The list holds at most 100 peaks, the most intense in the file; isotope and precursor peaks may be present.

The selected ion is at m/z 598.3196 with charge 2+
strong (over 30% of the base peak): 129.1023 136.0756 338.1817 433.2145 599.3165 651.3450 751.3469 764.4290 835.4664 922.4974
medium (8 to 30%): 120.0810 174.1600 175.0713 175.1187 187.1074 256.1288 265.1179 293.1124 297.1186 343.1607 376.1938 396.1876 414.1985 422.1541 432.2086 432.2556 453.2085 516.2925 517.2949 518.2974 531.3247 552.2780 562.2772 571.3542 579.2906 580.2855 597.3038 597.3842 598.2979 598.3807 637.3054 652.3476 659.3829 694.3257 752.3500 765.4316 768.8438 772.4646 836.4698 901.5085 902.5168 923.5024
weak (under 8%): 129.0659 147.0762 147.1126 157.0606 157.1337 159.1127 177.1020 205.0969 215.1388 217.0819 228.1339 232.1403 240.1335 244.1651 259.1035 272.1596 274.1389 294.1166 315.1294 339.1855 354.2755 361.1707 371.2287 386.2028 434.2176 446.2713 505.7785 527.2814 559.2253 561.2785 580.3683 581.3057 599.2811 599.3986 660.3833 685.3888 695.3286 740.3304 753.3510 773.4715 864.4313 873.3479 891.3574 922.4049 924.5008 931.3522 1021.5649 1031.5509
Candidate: SSVSAIVVDYR [confident]
PTMs: none | Formula: C52H86N14O18 | Precursor mass error: +0.2 ppm | Explained intensity: 41% | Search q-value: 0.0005 | Precursor neutral mass: 1194.625 Da | Order taken from the database: none
Ions assigned: Y immonium at 136.0756 | a2 at 147.0762 | b2-H2O at 157.0606 | internal SV-CO at 159.1127 | b2 at 175.0713 | y1 at 175.1187 | internal SV at 187.1074 | b3-H2O at 256.1288 | internal SAI at 272.1596 | b3 at 274.1389 | y2 at 338.1817 | y2 M+1 at 339.1855 | b4-H2O at 343.1607 | b4 at 361.1707 | internal VSAI at 371.2287 | b5-H2O at 414.1985 | b5 at 432.2086 | y3 at 453.2085 | b6-H2O at 527.2814 | y4 at 552.2780 | y5 at 651.3450 | y5 M+1 at 652.3476 | y6 at 764.4290 | y6 M+1 at 765.4316 | y7 at 835.4664 | y7 M+1 at 836.4698 | y8 at 922.4974 | y8 M+1 at 923.5024 | y8 M+2 at 924.5008 | y9 at 1021.5649
Probable co-eluting peptide: YEELQVTVGR [z=2] - y2 at 232.1403 | b2 at 293.1124 | b3 at 422.1541 | y4 at 432.2556 | y5 at 531.3247 | y6 at 659.3829 | y7 at 772.4646 | y8 at 901.5085

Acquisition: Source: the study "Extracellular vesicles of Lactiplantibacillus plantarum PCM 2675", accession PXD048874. Experimental condition: organism: Lactiplantibacillus plantarum; strain: PCM 2675; material: extracellular vesicles; medium: MRS agar. Digest: trypsin. MS instrument: Q Exactive HF.